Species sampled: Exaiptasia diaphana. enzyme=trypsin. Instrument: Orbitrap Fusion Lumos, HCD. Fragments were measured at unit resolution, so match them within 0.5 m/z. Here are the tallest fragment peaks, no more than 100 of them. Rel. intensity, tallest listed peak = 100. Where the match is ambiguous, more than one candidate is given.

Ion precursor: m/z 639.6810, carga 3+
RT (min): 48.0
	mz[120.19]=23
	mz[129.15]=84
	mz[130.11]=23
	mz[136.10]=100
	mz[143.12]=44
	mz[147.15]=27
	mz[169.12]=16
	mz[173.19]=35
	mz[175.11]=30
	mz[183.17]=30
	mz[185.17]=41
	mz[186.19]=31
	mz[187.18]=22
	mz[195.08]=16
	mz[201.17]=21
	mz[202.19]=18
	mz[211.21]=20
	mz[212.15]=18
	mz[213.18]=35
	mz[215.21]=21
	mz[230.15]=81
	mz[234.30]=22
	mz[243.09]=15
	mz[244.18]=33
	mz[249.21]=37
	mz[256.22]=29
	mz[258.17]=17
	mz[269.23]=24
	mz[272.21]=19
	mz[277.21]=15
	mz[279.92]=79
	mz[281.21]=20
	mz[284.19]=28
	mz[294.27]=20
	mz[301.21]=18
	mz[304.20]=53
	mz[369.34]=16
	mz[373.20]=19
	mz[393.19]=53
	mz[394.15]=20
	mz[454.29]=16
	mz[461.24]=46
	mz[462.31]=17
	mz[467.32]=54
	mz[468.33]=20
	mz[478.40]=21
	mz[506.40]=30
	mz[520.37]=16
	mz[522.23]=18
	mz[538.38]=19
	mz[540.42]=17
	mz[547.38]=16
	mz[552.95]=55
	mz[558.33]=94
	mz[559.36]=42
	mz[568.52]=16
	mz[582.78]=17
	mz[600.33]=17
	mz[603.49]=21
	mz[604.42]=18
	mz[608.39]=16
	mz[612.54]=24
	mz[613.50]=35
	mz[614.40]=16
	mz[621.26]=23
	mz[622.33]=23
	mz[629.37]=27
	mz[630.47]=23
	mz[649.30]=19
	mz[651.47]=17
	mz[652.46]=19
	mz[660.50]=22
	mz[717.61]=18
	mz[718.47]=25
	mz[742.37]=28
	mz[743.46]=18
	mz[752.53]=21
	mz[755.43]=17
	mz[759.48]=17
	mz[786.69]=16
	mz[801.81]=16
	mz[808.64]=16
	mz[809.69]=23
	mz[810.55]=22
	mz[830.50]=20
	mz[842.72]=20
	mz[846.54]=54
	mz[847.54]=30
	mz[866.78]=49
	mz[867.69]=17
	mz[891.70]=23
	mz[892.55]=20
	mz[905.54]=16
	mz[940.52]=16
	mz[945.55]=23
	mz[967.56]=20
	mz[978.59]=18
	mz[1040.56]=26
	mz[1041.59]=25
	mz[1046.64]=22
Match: GKLDSLEQTVSVLKDER
Conf.: 0.99
Other contenders: none in contention
Formula: C81H141N23O30; Mass error: -0.2 ppm; Bonds covered: 11 of 16; Organism: Exaiptasia diaphana; Observed mass: 1916.021 Da
Ion assignments:
mz,ion
169.12,b2-17
175.11,y1
281.21,b3-18
304.20,y2
547.38,y4
629.37,b12^2
652.46,y11^2
660.50,y5
752.53,y13^2
759.48,y6
846.54,y7
847.54,y7+i
866.78,y15^2
945.55,y8
1046.64,y9